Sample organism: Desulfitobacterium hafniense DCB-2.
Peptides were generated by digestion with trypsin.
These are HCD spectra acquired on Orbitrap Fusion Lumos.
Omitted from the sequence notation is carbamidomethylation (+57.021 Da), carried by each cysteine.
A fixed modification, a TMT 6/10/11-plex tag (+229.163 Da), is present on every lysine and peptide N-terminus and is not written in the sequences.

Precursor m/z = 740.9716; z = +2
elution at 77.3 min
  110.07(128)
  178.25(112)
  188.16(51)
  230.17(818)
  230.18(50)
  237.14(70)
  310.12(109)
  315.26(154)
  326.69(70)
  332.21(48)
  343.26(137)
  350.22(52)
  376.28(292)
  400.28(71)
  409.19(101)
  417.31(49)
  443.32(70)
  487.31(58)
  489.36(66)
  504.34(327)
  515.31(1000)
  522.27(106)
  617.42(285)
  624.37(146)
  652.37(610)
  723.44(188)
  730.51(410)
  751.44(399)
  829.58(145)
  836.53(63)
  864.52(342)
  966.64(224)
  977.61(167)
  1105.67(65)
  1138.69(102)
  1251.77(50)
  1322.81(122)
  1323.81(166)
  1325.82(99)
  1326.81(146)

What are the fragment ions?
y1 at 376.28; y2 at 504.34; y3 at 617.42; y4 at 730.51; y5 at 829.58; y6 at 966.64; y8 at 1138.69; b1 at 343.26; b2 at 400.28; b3 at 515.31; b4 at 652.37; b4++ at 326.69; b5 at 751.44; b6 at 864.52; b7 at 977.61; b8 at 1105.67; a1 at 315.26; a3 at 487.31; a4 at 624.37; a5 at 723.44; a6 at 836.53; internal HV at 237.14; internal GDH at 310.12; internal HVL at 350.22; internal GDHV at 409.19; immonium H at 110.07; whole tag at 230.17

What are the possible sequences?
IGDHVLIQK
Probability correct: 99%

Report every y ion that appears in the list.
y1, y2, y3, y4, y5, y6 and y8.

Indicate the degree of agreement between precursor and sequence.
Theoretical m/z = 740.9662, thus error = +7.3 ppm.